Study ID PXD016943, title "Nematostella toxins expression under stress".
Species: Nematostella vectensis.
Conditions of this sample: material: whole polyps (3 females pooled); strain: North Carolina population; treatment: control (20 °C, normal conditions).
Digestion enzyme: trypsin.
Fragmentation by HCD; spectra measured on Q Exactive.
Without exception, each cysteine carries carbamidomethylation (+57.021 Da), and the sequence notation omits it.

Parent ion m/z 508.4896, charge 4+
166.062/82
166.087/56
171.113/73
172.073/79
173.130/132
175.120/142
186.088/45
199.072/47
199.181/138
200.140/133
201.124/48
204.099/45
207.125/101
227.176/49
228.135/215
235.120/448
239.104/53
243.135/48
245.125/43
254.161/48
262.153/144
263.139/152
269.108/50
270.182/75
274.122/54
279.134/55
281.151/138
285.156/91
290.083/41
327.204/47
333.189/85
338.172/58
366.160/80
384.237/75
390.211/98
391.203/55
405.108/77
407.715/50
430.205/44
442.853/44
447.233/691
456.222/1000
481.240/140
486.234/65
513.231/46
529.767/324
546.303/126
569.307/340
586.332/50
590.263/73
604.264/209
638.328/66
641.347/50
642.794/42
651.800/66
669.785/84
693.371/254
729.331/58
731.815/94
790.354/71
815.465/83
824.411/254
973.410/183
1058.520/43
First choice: RPSDICEDPHMFVGGASR (99%)
Error: +9.6 ppm; Bond coverage: 14 of 17; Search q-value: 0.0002; Protein match: Uncharacterized protein (NEMVEDRAFT_v1g243450, A7S7W7); Position in protein: 46-63; Protein's organism: Nematostella vectensis; Neutral mass: 2029.929 Da; Residues the ladder does not order: R1-P2, S3-D4, E7-D8
Marked peaks: 175.120 = y1; 186.088 = int(GGA); 207.125 = int(PH-CO); 235.120 = int(PH); 245.125 = y2-NH3; 254.161 = b2; 262.153 = y2; 269.108 = int(HM); 274.122 = int(IC); 285.156 = b5++; 290.083 = int(CE); 333.189 = y3; 366.160 = int(PHM); 390.211 = y4; 405.108 = int(CED); 430.205 = y5-NH3; 447.233 = y5; 456.222 = b4; 481.240 = y9++; 513.231 = int(PHMF); 529.767 = y10++; 546.303 = y6; 569.307 = b5; 604.264 = b10++; 642.794 = y12-H2O++; 651.800 = y12++; 669.785 = b11++; 693.371 = y7; 729.331 = b6; 731.815 = y13++; 824.411 = y8; 973.410 = b8; 1058.520 = y10